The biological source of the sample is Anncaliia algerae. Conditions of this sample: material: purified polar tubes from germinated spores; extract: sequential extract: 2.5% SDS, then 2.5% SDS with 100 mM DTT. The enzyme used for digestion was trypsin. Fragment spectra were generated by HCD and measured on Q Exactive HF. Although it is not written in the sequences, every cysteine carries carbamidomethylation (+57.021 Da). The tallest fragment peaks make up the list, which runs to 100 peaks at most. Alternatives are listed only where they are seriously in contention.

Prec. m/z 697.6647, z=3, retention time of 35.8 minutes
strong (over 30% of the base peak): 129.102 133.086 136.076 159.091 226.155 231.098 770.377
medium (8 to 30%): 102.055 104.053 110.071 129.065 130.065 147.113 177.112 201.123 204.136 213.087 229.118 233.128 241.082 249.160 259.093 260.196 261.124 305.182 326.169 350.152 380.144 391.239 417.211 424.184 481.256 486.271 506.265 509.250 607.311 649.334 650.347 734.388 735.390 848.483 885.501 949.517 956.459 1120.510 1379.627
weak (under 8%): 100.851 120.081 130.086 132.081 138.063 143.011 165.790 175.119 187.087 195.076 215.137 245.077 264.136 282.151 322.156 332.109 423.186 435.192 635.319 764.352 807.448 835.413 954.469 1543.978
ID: EEIDPKPYYWYTDMLK - confident
Mods: none
Formula: C99H139N19O29S
Monoisotopic mass: 2089.9707 Da
Error: +0.8 ppm
Intensity explained: 52%
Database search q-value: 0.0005
Protein match: asparagine--tRNA ligase (H312_01055, A0A059F2Z9)
Residues: 390-405
Order not fixed by the main ion series: I3-K6, P7-Y9
Marked peaks: y(1) at 147.113, y(2) at 260.196, y(3) at 391.239, y(4) at 506.265, y(5) at 607.311, y(6) at 770.377, y(7) at 956.459, y(10) at 1379.627, b(2) at 259.093, y(1)-H2O at 129.102, y(1)-NH3 at 130.086, b(2)-H2O at 241.082, b(8)-H2O at 954.469, a(1) at 102.055, a(2) at 231.098, int. IDP at 326.169, int. YTD at 380.144, int. PYY at 424.184, int. PKPY at 486.271, int. PKPYY at 649.334, int. PKPYYW at 835.413, immonium M at 104.053, immonium Y at 136.076, immonium W at 159.091